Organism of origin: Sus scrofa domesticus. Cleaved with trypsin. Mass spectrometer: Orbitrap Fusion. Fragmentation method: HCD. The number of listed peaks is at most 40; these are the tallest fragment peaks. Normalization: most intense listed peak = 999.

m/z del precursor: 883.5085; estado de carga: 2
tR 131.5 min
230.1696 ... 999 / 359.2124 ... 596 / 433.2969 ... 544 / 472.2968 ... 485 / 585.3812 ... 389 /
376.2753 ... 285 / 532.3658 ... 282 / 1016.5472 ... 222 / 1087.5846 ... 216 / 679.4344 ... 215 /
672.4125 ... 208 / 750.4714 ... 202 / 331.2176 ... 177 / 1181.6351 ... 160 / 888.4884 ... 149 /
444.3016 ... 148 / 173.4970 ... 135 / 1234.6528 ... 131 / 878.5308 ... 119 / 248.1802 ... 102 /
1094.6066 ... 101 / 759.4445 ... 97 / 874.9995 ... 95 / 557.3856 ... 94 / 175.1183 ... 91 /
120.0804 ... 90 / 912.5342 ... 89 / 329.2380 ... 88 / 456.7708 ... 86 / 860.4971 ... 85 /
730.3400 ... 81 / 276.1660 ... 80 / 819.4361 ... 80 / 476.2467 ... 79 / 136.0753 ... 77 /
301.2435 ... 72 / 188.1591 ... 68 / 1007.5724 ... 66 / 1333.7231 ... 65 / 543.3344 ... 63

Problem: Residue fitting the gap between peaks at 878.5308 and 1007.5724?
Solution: The residue mass of glutamate (E) is 129.0426, which matches the gap of 129.0416.

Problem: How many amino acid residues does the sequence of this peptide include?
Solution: 12 amino acid residues.

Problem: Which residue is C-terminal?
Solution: It is lysine (K).

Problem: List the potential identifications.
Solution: [TMT6plex]-ELLSSEQAFVGK[TMT6plex] (99%)

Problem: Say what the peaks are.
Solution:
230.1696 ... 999 [intact tag] / 359.2124 ... 596 [b1] / 433.2969 ... 544 [y2] / 472.2968 ... 485 [b2] / 585.3812 ... 389 [b3] /
376.2753 ... 285 [y1] / 532.3658 ... 282 [y3] / 1016.5472 ... 222 [b7] / 1087.5846 ... 216 [b8] / 679.4344 ... 215 [y4] /
672.4125 ... 208 [b4] / 750.4714 ... 202 [y5] / 331.2176 ... 177 [a1] / 1181.6351 ... 160 [y9] / 888.4884 ... 149 [b6] /
444.3016 ... 148 [a2] / 173.4970 ... 135 [?] / 1234.6528 ... 131 [b9] / 878.5308 ... 119 [y6] / 248.1802 ... 102 [?] /
1094.6066 ... 101 [y8] / 759.4445 ... 97 [b5] / 874.9995 ... 95 [p-NH3^2+] / 557.3856 ... 94 [a3] / 175.1183 ... 91 [?] /
120.0804 ... 90 [imm(F)] / 912.5342 ... 89 [?] / 329.2380 ... 88 [?] / 456.7708 ... 86 [?] / 860.4971 ... 85 [a6] /
730.3400 ... 81 [?] / 276.1660 ... 80 [?] / 819.4361 ... 80 [?] / 476.2467 ... 79 [?] / 136.0753 ... 77 [?] /
301.2435 ... 72 [?] / 188.1591 ... 68 [?] / 1007.5724 ... 66 [y7] / 1333.7231 ... 65 [b10] / 543.3344 ... 63 [?]